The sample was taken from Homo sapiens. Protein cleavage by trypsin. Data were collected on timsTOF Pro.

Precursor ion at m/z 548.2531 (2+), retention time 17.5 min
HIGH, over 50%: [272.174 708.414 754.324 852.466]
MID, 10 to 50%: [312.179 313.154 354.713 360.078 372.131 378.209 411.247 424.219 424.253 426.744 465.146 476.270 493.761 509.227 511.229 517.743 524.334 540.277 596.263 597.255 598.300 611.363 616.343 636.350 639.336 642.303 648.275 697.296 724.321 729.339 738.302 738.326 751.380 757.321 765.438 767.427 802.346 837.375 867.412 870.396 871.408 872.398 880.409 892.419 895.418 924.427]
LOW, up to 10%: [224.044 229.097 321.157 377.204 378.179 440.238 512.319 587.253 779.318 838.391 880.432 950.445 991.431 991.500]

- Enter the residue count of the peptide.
  A total of 11 residues.

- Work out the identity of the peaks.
  * 321.157 = y2 +C(pam)K
* 378.179 = y3 +G
* 509.227 = y4 +M
* 596.263 = y5 +S
* 697.296 = y6 +T
* 754.324 = y7 +G
* 867.412 = y8 +L
* 924.427 = y9 +G
* 229.097 = b3 +NGG
* 757.321 = b9-H2O

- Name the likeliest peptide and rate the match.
  * NGGLGTSMGC(pam)K [very strong, 99%]

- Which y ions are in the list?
  y2, y3, y4, y5, y6, y7, y8 and y9.

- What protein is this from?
  UTP--glucose-1-phosphate uridylyltransferase (UGP2, Q16851), residues 114 to 124.

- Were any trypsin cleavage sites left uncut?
  It has none.